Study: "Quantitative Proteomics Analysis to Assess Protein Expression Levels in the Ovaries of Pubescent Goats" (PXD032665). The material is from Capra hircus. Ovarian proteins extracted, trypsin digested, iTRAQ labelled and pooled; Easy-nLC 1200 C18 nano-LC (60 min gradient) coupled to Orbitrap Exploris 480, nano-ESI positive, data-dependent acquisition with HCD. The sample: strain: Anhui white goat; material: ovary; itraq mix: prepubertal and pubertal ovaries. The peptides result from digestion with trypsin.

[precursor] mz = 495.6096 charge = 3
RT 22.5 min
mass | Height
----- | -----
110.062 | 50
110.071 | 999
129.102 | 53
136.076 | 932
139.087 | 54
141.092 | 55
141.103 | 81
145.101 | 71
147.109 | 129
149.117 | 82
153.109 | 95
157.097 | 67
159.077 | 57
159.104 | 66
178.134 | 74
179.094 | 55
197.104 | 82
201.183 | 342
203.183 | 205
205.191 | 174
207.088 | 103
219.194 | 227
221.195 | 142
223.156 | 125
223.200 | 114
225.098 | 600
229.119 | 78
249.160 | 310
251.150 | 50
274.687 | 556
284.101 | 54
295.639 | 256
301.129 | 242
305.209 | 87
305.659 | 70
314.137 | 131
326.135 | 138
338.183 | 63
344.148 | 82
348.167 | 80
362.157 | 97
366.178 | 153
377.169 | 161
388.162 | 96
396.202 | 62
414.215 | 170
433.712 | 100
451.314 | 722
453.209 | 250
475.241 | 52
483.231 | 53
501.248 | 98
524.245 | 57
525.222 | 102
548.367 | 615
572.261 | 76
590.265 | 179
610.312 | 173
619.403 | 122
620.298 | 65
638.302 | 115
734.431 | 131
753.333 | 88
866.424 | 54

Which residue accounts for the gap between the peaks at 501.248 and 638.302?
Between the peaks lies a gap of 137.054, matching histidine (H), for which the residue mass is 137.059.

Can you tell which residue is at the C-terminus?
Lysine [K].

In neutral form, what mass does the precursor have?
Result 1483.807 Da; calc: (m/z − 1.00728) × 3.

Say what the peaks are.
| m/z | ion |
|---|---|
| 451.314 | y1 +K[iTRAQ8plex] |
| 548.367 | y2 +P |
| 274.687 | y2^2 |
| 619.403 | y3 +A |
| 734.431 | y4 +D |
| 414.215 | b3 +IYH |
| 501.248 | b4 +S |
| 638.302 | b5 +H |
| 866.424 | b7 +ID |
| 433.712 | b7^2 |
| 396.202 | b3-H2O |
| 483.231 | b4-H2O |
| 620.298 | b5-H2O |
| 249.160 | a2 |
| 610.312 | a5 |
| 197.104 | int. HS-CO |
| 207.088 | int. HS-H2O |
| 223.156 | int. HI-CO |
| 225.098 | int. HS |
| 229.119 | int. ID |
| 251.150 | int. HI |
| 301.129 | int. YH |
| 338.183 | int. SHI |
| 344.148 | int. HSH-H2O |
| 362.157 | int. HSH |
| 366.178 | int. HID |
| 388.162 | int. YHS |
| 453.209 | int. SHID |
| 475.241 | int. HSHI |
| 525.222 | int. YHSH |
| 110.071 | immonium H |
| 136.076 | immonium Y |
| 305.209 | tag ion |

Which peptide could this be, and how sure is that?
1. IYHSHIDAPK[iTRAQ8plex] [0.99]

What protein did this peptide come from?
Ceruloplasmin (CP, A0A452EK60), residues 178 to 187; number of other genes with the same peptide: 6.